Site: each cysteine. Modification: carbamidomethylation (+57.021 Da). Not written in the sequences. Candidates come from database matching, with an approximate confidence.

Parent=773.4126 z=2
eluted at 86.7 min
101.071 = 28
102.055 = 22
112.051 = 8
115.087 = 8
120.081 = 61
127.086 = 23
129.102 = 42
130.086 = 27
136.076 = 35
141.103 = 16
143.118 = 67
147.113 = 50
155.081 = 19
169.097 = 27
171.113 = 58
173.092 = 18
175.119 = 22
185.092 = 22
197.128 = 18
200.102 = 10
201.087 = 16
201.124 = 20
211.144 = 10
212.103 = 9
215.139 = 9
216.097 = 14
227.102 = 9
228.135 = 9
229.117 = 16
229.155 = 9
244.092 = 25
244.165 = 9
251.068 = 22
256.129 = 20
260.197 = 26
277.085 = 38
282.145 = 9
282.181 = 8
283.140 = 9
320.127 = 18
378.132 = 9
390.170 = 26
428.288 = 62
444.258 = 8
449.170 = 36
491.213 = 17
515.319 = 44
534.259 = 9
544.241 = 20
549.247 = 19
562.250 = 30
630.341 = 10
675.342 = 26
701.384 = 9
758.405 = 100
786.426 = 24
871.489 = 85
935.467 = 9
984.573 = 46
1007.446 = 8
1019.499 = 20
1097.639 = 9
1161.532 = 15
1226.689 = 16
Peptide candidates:
1. ATM(ox)ELLLGADSPAIK [0.99]
Modified residues: oxidation on M3 | Chemical formula: C67H116N16O23S | Mass error: -0.9 ppm | Share of listed intensity explained: 67% | Bond coverage: 12 of 14 | Protein: Aspartate aminotransferase (D9Q98_003395, A0A9D4TSY8) | Location: 111-125 | Taxon: Chlorella vulgaris | Order not shown by the fragments: A1-T2, P12-A13
Fragment ions: imm(E) = 102.06 | y1-H2O = 129.10 | y1-NH3 = 130.09 | internal-PA-CO = 141.10 | internal-LG-CO = 143.12 | y1 = 147.11 | b2-H2O = 155.08 | internal-PA = 169.10 | internal-LG = 171.11 | b2 = 173.09 | internal-SP = 185.09 | internal-GAD = 244.09 | b3-CH4SO = 256.13 | y2 = 260.20 | internal-M(ox)E = 277.09 | internal-PAI = 282.18 | b3 = 320.13 | internal-TM(ox)E = 378.13 | internal-M(ox)EL = 390.17 | y4 = 428.29 | b4 = 449.17 | y5 = 515.32 | a5 = 534.26 | b5-H2O = 544.24 | b5 = 562.25 | y6 = 630.34 | b6 = 675.34 | y7 = 701.38 | y8 = 758.41 | y9 = 871.49 | y10 = 984.57 | y12 = 1226.69

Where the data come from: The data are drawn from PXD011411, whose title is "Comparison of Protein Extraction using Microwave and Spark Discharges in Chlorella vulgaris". The specimen is from Chlorella vulgaris. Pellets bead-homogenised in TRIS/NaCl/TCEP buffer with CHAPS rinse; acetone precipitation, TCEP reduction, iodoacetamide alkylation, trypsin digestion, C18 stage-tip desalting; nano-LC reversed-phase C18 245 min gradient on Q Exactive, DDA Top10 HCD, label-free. The proteins underwent trypsin digestion. Spectra were acquired by HCD fragmentation; the instrument was Q Exactive.